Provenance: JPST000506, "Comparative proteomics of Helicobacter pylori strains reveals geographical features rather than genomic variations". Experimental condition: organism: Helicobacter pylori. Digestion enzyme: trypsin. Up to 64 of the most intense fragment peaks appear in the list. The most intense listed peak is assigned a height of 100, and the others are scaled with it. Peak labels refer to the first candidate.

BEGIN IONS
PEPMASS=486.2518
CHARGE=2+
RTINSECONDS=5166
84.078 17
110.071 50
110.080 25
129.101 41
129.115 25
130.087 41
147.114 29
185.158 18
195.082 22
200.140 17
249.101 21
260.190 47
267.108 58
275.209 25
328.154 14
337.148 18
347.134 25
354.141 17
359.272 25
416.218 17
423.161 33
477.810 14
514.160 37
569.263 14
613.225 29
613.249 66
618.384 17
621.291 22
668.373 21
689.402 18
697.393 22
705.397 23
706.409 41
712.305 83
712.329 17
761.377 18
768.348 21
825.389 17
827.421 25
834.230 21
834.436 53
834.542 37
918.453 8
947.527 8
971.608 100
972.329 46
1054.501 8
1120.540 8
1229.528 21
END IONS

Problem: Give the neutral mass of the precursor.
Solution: M = (m/z − 1.00728) × 2 = 970.489 Da.

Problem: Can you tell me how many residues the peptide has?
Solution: The peptide is 8 residues long.

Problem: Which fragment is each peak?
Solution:
* 110.071 = imm. H
* 129.101 = y_1-H2O
* 130.087 = y_1-NH3
* 147.114 = y_1
* 249.101 = b_2-H2O
* 267.108 = b_2
* 354.141 = b_3
* 359.272 = y_3
* 613.249 = b_5
* 705.397 = y_6
* 712.305 = b_6
* 825.389 = b_7
* 834.436 = y_7

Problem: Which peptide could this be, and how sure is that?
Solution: HESC(+57.02)VVLK
Match confidence: confident, 98%

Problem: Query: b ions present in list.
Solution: b2, b3, b5, b6 and b7.

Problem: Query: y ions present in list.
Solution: y1, y3, y6 and y7.